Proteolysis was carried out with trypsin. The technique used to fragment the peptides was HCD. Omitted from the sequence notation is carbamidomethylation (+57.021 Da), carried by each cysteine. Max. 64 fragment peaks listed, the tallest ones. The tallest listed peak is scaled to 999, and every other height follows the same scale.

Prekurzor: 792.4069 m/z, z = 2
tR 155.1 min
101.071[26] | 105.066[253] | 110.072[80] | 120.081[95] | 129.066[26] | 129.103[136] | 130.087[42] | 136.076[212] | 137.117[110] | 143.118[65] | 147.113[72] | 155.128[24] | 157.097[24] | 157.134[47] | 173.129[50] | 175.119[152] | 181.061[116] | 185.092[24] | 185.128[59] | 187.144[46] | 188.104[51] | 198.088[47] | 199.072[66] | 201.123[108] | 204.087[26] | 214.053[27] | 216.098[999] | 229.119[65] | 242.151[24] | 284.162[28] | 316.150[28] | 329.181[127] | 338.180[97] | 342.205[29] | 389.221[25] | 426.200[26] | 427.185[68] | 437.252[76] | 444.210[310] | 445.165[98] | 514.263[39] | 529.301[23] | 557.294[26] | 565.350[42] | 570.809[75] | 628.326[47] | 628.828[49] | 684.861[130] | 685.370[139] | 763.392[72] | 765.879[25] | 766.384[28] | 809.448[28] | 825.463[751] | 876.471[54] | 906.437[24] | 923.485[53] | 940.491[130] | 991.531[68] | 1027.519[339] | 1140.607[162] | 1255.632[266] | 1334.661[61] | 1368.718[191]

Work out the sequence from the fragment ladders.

The 2+ precursor ion, m/z 792.4069, has neutral mass 1582.799 Da.

The y ions, taken from the C-terminus, build up from water plus a proton (19.018):
y1 175.119: +156.101 = R
y2 338.180: +163.061 = Y
y3 437.252: +99.072 = V
y4 565.350: +128.098 = K
y6 825.463: +260.113 = tentatively L/I + M(+15.99), or P + Y, order unknown
y7 940.491: +115.028 = D
y8 1027.519: +87.028 = S
y9 1140.607: +113.088 = L/I
y10 1255.632: +115.025 = D
y11 1368.718: +113.086 = L/I
MH+ minus the last y ion: 215.09 = tentatively N + T, or Q + S, order unknown

b ions in order from the N-terminus, measured from a proton (1.007):
b2 216.098: +215.091 = tentatively N + T, or Q + S, order unknown
b3 329.181: +113.083 = L/I
b4 444.210: +115.029 = D
b5 557.294: +113.084 = L/I

What the steps support is (215.091 Da)LDLSD(260.113 Da)KVYR; they leave the rest open. Read L as L or I.

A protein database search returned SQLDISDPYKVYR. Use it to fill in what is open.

215.091 = SQ (calculated 215.091)
260.113 = PY (calculated 260.116)
The whole peptide comes to 1582.799 Da, against 1582.799 measured.

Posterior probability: 0.99
Matched peaks: [(216.098, "b2"), (825.463, "y6"), (1027.519, "y8"), (444.210, "b4"), (1255.632, "y10"), (136.076, "immonium Y"), (1368.718, "y11"), (1140.607, "y9"), (175.119, "y1"), (940.491, "y7"), (684.861, "y11^2"), (329.181, "b3"), (201.123, "int. IS"), (338.180, "y2"), (437.252, "y3"), (570.809, "y9^2"), (427.185, "b4-17"), (199.072, "b2-17"), (229.119, "int. LD"), (188.104, "a2"), (173.129, "int. IS-28"), (628.828, "y10^2 M+1"), (198.088, "b2-18"), (628.326, "y10^2"), (565.350, "y4"), (514.263, "y8^2"), (342.205, "int. LDI"), (316.150, "int. DIS"), (426.200, "b4-18"), (101.071, "immonium Q"), (557.294, "b5"), (389.221, "int. PYK"), (242.151, "int. QL"), (529.301, "a5")]